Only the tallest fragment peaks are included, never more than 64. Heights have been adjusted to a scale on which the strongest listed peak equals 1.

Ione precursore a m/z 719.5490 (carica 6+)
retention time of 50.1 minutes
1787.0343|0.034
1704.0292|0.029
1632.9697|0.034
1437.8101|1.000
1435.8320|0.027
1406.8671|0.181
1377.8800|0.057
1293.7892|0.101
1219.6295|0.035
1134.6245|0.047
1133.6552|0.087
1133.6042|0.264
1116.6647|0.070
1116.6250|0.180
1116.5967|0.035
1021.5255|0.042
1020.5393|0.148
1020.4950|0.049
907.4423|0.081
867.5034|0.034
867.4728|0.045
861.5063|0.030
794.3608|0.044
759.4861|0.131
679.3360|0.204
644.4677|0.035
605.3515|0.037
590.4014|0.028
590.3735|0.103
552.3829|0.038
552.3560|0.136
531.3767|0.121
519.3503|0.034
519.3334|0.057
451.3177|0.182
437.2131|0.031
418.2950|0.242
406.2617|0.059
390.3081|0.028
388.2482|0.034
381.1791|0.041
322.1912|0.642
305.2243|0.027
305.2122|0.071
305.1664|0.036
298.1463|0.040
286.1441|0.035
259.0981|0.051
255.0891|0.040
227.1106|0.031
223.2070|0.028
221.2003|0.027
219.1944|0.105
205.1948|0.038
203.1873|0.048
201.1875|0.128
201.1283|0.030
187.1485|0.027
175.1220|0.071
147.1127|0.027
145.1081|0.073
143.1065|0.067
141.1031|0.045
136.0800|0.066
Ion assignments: y1 +K(+304.21) (451.32), y2 +T (552.36), y5 +SDL (867.50), b1 +(+304.21)-T (406.26), b2 +I (519.35), b3 +A (590.37), b6 +VGD (861.51), b7 +K(+304.21) (1293.79), b8 +L (1406.87), b10 +PE (1632.97), b11 +A (1704.03), b12-H2O (1787.03), whole tag (305.21)
Candidate: (+304.21)-TIAVGDK(+304.21)LPEATFSYLDDAGEVQTTTISDLTK(+304.21) [fairly confident]
Modified residues: an iTRAQ 8-plex tag on the N-terminus, an iTRAQ 8-plex tag on K7 and an iTRAQ 8-plex tag on K32
Elemental formula: C170[13C]21H311N44[15N]3O64
Error: -14.8 ppm
Matched intensity: 17%
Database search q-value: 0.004
Termini: one end was not made by the enzyme
Residues whose order the peaks leave open: V4-D6, P9-E10, T12-I27, S28-L30

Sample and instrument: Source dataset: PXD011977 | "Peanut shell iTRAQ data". organism=Arachis hypogaea. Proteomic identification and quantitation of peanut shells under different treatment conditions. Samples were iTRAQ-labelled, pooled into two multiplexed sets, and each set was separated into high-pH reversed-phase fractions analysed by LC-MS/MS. Proteins were subjected to digestion with trypsin. Analysis was carried out on TripleTOF 5600.